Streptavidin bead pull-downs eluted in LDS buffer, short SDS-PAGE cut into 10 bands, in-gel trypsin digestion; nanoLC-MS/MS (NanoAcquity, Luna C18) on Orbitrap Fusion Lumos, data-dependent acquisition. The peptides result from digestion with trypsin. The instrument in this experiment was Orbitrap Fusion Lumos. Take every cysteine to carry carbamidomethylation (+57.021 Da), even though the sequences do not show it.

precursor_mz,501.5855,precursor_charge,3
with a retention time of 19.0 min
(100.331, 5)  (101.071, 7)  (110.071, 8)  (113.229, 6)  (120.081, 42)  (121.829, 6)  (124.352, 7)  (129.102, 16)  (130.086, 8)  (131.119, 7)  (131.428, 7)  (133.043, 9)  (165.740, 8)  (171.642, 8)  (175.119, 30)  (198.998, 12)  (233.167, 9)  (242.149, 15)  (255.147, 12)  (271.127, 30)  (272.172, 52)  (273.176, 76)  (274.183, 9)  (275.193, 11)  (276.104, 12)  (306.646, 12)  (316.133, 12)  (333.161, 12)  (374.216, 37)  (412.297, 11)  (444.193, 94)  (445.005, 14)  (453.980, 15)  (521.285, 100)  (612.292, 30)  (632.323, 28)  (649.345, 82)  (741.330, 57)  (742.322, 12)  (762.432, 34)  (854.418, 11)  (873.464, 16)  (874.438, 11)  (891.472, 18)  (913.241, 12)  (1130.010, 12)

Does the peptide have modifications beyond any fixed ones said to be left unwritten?
Yes, this peptide carries oxidation on M3.

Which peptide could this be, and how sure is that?
PAM(ox)QPAEIQFAQR
ID confidence: confident, 99%

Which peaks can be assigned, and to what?
y4+ 521.285, b4+ 444.193, y5+ 649.345, b7+ 741.330, F immonium 120.081, y3+ 374.216, y6+ 762.432, b6+ 612.292, y1+ 175.119, y5-NH3+ 632.323, y7+ 891.472, y7-H2O+ 873.464, IQ internal 242.149, b3+ 316.133, M(ox)Q internal 276.104, y7-NH3+ 874.438, b8+ 854.418, Q immonium 101.071

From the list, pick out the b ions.
b3, b4, b6, b7 and b8.

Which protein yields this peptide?
Ribosomal RNA processing protein 1 homolog B (RRP1B, Q14684), residues 3 to 15.

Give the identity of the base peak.
Ion: y4+. m/z: 521.285. Corresponds to the last 4 residues (FAQR), charge 1+.

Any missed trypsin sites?
None were missed.